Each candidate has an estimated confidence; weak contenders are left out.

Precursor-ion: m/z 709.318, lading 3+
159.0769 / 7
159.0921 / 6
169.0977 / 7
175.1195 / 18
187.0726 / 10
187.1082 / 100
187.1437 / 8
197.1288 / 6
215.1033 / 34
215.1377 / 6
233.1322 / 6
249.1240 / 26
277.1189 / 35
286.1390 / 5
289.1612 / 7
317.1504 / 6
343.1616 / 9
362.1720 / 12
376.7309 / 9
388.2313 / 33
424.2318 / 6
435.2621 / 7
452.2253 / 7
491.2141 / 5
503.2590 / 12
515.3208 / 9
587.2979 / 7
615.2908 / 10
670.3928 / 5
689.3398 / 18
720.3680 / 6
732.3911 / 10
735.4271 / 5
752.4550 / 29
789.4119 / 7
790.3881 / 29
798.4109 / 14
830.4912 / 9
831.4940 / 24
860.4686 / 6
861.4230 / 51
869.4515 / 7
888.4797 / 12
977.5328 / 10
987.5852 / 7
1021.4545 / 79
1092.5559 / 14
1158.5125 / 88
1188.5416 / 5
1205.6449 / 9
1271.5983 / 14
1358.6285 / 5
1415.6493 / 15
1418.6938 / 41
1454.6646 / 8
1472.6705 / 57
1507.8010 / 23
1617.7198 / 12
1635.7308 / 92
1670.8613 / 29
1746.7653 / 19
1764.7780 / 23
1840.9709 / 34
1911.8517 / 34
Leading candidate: DVFEYGGSLHC[Carbamidomethyl]ATWDVNR (confidence 0.99)
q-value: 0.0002 | Protein's organism: Streptomyces rimosus | Observed mass: 2124.932 Da | Order not fixed by the main ion series: D1-V2
Peak assignments: 159.09 [imm. W], 175.12 [y1], 187.11 [a2], 215.10 [b2], 249.12 [internal-FE-CO], 277.12 [internal-FE], 289.16 [y2], 362.17 [b3], 388.23 [y3], 491.21 [b4], 503.26 [y4], 689.34 [y5], 790.39 [y6], 861.42 [y7], 1021.45 [y8], 1158.51 [y9], 1271.60 [y10], 1358.63 [y11], 1415.65 [y12], 1454.66 [y13-H2O], 1472.67 [y13], 1617.72 [y14-H2O], 1635.73 [y14], 1746.77 [y15-H2O], 1764.78 [y15], 1911.85 [y16]

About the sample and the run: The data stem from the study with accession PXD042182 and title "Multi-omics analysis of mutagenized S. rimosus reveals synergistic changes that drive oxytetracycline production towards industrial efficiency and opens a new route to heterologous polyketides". Taxon: Streptomyces rimosus subsp. rimosus. Recorded for this sample: material: cells. Proteins were cut into peptides with trypsin. Acquisition was done on Q Exactive HF. Fragment peaks have been charge-reduced to 1+ wherever their charge could be determined.